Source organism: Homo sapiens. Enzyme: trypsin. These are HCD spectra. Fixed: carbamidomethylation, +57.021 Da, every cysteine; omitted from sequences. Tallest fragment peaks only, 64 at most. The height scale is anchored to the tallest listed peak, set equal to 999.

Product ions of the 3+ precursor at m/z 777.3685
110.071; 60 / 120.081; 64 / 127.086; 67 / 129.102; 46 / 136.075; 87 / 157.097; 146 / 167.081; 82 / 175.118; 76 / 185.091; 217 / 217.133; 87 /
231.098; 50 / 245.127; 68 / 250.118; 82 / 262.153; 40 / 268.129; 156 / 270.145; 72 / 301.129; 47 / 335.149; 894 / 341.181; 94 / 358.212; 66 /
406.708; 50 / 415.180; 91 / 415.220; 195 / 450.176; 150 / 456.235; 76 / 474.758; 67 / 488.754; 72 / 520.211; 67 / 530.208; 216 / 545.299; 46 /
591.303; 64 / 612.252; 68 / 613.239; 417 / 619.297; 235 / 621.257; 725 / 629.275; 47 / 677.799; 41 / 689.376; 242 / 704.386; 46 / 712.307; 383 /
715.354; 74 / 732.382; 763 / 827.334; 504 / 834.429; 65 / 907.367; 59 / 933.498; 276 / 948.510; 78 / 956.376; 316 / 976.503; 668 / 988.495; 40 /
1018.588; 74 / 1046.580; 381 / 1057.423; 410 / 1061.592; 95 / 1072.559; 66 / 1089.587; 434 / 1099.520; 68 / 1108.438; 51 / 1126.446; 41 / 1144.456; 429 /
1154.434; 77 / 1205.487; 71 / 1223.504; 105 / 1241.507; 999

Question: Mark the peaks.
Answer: 175.118 = y1 | 335.149 = y2 | 450.176 = y3 | 613.239 = y4 | 712.307 = y5 | 827.334 = y6 | 956.376 = y7 | 1057.423 = y8 | 1144.456 = y9 | 1241.507 = y10 | 621.257 = y10++ | 677.799 = y11++ | 456.235 = b3 | 619.297 = b4 | 732.382 = b5 | 415.220 = b6++ | 976.503 = b7 | 488.754 = b7++ | 1089.587 = b8 | 545.299 = b8++ | 520.211 = y8-H2O++ | 1126.446 = y9-H2O | 1223.504 = y10-H2O | 612.252 = y10-H2O++ | 715.354 = b5-NH3 | 406.708 = b6-NH3++ | 1072.559 = b8-NH3 | 591.303 = a4 | 704.386 = a5 | 948.510 = a7 | 1061.592 = a8 | 157.097 = internal-PS-CO | 167.081 = internal-PS-H2O | 185.091 = internal-PS | 217.133 = internal-PF-CO | 231.098 = internal-TE | 245.127 = internal-PF | 301.129 = internal-HY | 358.212 = internal-LPF | 415.180 = internal-PSTE | 530.208 = internal-PSTED | 629.275 = internal-PSTEDV | 110.071 = imm. H | 120.081 = imm. F | 136.075 = imm. Y

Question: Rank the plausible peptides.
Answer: (+43.01)-KFHYLPFLPSTEDVYDCR
Assignment confidence: high